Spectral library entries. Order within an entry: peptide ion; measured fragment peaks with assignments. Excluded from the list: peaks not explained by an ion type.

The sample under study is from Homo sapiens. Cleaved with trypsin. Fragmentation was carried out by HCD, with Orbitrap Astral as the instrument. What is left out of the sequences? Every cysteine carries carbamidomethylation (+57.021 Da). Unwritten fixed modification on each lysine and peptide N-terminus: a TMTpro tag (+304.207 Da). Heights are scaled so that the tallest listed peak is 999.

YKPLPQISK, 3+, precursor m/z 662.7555
450.792   367 "b2++", 451.320   434 "y1",
538.351   491 "y2", 555.859   999 "b4++",
657.077   250 "p-NH3+++", 668.411   197 "b6++",
876.545   660 "y5", 989.628   168 "y6",
1086.681   195 "y7"
Estimated confidence: 0.99

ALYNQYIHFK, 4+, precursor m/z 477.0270
110.071   221 "immonium H", 136.076   999 "immonium Y",
243.108   77 "int(NQ)", 251.150   36 "int(IH)",
257.140   23 "int(HF-CO)", 278.113   29 "int(YN)",
285.133   34 "int(HF)", 299.696   25 "y2++",
305.214   100 "whole tag", 337.870   18 "y5+++",
348.259   89 "a1", 368.226   168 "y3++",
376.252   585 "b1", 398.218   22 "int(IHF)",
406.173   21 "int(YNQ)", 414.213   26 "int(YIH)",
418.567   18 "y7+++", 424.767   35 "y4++",
451.321   201 "y1", 461.339   62 "a2",
489.336   567 "b2", 506.297   51 "y5++",
519.255   28 "int(LYNQ)", 561.818   30 "y6-NH3++",
570.333   18 "y6++", 598.389   296 "y2",
624.406   19 "a3", 627.347   144 "y7++",
652.400   60 "b3", 735.445   131 "y3",
766.438   28 "b4"
Estimated confidence: 0.99

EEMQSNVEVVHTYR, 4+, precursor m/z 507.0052
110.071   134 "immonium H", 175.118   79 "y1",
201.123   89 "int(VE-CO)", 202.082   229 "int(SN)",
229.118   55 "int(VE)", 301.150   49 "int(SNV)",
338.183   182 "y2", 406.259   56 "a1",
434.256   273 "b1", 439.229   145 "y3",
443.231   73 "y7-H2O++", 452.236   44 "y7++",
501.246   55 "int(VHTY)", 535.307   128 "a2",
545.286   66 "b2-H2O", 559.260   48 "y4-NH3",
563.298   999 "b2", 576.288   241 "y4",
666.342   75 "y11++", 675.355   260 "y5",
676.327   50 "b3-H2O", 694.342   241 "b3",
774.424   249 "y6", 903.465   222 "y7"
Estimated confidence: 0.99